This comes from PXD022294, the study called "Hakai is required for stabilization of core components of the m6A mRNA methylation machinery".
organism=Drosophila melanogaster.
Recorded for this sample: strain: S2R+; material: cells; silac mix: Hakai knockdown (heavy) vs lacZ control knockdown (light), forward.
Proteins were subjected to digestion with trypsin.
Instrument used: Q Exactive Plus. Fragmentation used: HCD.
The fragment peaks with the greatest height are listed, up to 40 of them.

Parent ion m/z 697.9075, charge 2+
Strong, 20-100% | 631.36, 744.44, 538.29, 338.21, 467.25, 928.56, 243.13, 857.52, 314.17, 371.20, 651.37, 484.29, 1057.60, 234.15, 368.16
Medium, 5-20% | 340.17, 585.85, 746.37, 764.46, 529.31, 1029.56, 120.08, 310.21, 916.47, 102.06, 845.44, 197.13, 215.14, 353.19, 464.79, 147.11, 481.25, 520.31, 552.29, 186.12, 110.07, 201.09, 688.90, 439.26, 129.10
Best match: (-17.03)-QILEALIFLHSK [0.99]
Backbone bonds with an ion: 10 of 11
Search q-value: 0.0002
Observed mass: 1393.800 Da
Order not fixed by the main ion series: Q1-I2
Peak assignments:
mz,ion
102.06,E immonium
110.07,H immonium
120.08,F immonium
129.10,y1-H2O+
147.11,y1+
197.13,a2+
201.09,internal EA
215.14,internal LE-CO
234.15,y2+
243.13,internal LE
310.21,a3+
314.17,internal LEA
338.21,b3+
353.19,y3-H2O+
371.20,y3+
439.26,a4+
464.79,y8++
467.25,b4+
484.29,y4+
529.31,y9++
538.29,b5+
585.85,y10++
631.36,y5+
651.37,b6+
688.90,precursor-H2O++
744.44,y6+
764.46,b7+
857.52,y7+
928.56,y8+
1057.60,y9+